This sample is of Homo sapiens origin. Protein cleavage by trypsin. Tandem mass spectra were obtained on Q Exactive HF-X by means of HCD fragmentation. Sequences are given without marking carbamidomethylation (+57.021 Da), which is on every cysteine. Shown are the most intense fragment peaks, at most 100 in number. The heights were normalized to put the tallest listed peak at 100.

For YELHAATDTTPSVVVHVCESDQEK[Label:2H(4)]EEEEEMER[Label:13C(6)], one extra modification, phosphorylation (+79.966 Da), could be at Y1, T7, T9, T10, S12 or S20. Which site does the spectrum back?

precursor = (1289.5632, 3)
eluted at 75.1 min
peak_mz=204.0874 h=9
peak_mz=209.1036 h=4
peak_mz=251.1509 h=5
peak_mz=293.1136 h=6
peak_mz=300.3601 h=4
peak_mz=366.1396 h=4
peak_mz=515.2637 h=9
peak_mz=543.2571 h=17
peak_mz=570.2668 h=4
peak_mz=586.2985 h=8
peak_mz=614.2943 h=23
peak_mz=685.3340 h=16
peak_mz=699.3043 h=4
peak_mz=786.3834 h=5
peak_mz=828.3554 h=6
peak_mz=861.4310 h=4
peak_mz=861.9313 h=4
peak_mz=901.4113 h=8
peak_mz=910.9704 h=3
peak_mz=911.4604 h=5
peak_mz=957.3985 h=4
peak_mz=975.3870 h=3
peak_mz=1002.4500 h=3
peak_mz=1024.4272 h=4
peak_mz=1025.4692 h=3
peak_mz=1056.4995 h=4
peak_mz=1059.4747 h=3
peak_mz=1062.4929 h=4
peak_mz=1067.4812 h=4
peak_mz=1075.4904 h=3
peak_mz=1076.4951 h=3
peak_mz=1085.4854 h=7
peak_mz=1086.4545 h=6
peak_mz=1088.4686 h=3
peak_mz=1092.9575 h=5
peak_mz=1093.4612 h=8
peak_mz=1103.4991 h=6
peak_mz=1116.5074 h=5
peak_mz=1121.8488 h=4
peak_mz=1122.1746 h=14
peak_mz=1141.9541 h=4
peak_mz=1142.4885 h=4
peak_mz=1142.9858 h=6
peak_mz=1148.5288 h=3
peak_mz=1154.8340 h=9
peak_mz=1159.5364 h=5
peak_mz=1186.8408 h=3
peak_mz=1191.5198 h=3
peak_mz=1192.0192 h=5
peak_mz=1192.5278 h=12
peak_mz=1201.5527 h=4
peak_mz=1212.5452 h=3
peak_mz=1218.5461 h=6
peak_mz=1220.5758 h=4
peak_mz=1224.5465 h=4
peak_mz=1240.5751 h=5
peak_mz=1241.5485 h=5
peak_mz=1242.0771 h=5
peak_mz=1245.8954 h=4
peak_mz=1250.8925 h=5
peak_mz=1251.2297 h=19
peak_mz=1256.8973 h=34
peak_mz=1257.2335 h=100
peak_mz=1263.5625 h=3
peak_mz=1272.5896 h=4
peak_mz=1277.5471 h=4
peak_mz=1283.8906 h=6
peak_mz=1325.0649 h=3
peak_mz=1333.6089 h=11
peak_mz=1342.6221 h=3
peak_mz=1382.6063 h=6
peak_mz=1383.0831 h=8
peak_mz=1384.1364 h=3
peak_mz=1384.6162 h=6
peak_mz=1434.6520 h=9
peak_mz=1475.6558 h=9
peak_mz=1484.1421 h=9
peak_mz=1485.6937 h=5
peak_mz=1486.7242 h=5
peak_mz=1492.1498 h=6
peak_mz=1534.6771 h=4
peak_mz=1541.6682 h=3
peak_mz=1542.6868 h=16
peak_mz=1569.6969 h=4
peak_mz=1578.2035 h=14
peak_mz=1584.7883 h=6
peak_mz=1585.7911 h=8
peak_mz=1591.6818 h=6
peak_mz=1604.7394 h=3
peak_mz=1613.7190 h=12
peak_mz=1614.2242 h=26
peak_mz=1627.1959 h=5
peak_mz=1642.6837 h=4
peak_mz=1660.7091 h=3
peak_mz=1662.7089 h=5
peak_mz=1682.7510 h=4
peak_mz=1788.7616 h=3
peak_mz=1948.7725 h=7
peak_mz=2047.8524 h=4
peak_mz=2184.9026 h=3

The modification is on S20: YELHAATDTTPSVVVHVCES[Phospho]DQEK[Label:2H(4)]EEEEEMER[Label:13C(6)]. Compatible with y17 2+ at 1141.9541, b14 at 1485.6937 and b15 at 1584.7883: S20. Not compatible: S12. b10 at 1103.4991, b14 at 1485.6937 and b15 at 1584.7883 will fit S20 but will not fit T10. The modification must be on S20, not on T9, to fit b10 at 1103.4991, b14 at 1485.6937 and b15 at 1584.7883.

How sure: firm
Identified fragments: 1257.2335 (parent-H3PO4 3+ M+1); 1256.8973 (parent-H3PO4 3+); 1614.2242 (y28-H3PO4 2+ M+1); 614.2943 (b5); 543.2571 (b4); 685.3340 (b6); 1542.6868 (y26-H3PO4 2+); 1578.2035 (y27-H3PO4 2+); 1192.5278 (y19-H3PO4 2+ M+1); 1613.7190 (y28-H3PO4 2+); 1333.6089 (y22-H3PO4 2+); 515.2637 (a4); 1434.6520 (y24-H3PO4 2+); 1475.6558 (y11); 1093.4612 (y17-H3PO4 2+ M+1); 901.4113 (b8); 586.2985 (a5); 1585.7911 (b15 M+1); 1948.7725 (y15-H3PO4); 1085.4854 (b10-H2O); 293.1136 (b2); 1492.1498 (y25-H3PO4 2+); 1142.9858 (y18-H3PO4 2+ M+1); 1584.7883 (b15); 1086.4545 (y8); 1283.8906 (parent-NH3 3+); 1103.4991 (b10); 1591.6818 (y26 2+); 828.3554 (y6); 1382.6063 (y22 2+); 1218.5461 (y9); 1241.5485 (y20-H3PO4 2+); 786.3834 (b7); 1627.1959 (y27 2+); 1662.7089 (y28 2+); 1192.0192 (y19-H3PO4 2+); 1485.6937 (b14); 1092.9575 (y17-H3PO4 2+); 251.1509 (internal LH); 2047.8524 (y16-H3PO4); 957.3985 (y7); 861.9313 (b16 2+ M+1); 209.1036 (internal HA); 699.3043 (y5); 1142.4885 (y18-H3PO4 2+); 1024.4272 (y16-H3PO4 2+); 570.2668 (y4); 1141.9541 (y17 2+); 861.4310 (b16 2+); 1002.4500 (b9); 1325.0649 (b23 2+); 2184.9026 (y17-H3PO4); 1384.1364 (y23-H3PO4 2+); 910.9704 (b17 2+); 1788.7616 (y14-H3PO4)